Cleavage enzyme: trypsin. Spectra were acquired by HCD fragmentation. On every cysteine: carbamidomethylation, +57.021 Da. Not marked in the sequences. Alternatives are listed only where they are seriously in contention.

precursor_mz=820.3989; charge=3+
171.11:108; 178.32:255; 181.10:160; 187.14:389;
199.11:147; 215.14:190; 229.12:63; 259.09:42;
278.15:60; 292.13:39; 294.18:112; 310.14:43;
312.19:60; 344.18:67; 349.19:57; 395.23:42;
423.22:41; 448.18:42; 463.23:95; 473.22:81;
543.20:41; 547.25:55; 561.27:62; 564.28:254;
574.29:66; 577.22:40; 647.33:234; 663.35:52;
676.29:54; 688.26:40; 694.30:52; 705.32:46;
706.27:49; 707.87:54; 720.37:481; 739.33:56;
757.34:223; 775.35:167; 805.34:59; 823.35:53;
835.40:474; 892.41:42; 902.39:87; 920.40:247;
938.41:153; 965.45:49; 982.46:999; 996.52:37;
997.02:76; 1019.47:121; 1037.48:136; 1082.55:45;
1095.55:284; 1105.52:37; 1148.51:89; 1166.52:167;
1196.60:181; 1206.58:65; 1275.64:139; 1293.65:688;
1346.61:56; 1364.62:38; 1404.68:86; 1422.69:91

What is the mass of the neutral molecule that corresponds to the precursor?
2458.175 Da, found by subtracting 1.00728 from the m/z and multiplying the difference by 3.

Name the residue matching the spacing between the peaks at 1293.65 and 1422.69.
The step is 129.04; glutamate (E) has residue mass 129.04 and matches it.

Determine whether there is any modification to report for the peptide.
None to report.

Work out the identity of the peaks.
int(PT-CO) 171.11, int(PT-H2O) 181.10, a2 187.14, int(PT) 199.11, b2 215.14, int(VE) 229.12, int(EE) 259.09, y2 278.15, int(PTI-H2O) 294.18, int(PTI) 312.19, b3 344.18, y3 349.19, y4 463.23, b4 473.22, y5-NH3 547.25, y5 564.28, int(PTIFD) 574.29, y12²⁺ 647.33, y6 663.35, y7 720.37, b8-H2O 757.34, b8 775.35, y8 835.40, b9-H2O 920.40, b9 938.41, y9-NH3 965.45, y9 982.46, b10-H2O 1019.47, b10 1037.48, y10 1095.55, b11-H2O 1148.51, b11 1166.52, y11 1196.60, y12-H2O 1275.64, y12 1293.65, b13-H2O 1346.61, b13 1364.62, y13-H2O 1404.68, y13 1422.69

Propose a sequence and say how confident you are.
TLEESGGTYVEPTIFDGVTNAMK (prob. 90%)

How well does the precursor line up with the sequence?
The error is +7.1 ppm relative to the theoretical m/z of 820.3931.

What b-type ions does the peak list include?
b2, b3, b4, b8, b9, b10, b11 and b13.

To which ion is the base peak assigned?
Identity of m/z 982.46: y9 - the last 9 residues (FDGVTNAMK), charge 1+.

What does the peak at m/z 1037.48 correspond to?
The peak at m/z 1037.48 is assigned to b10, which represents the first 10 residues (TLEESGGTYV), charge 1+.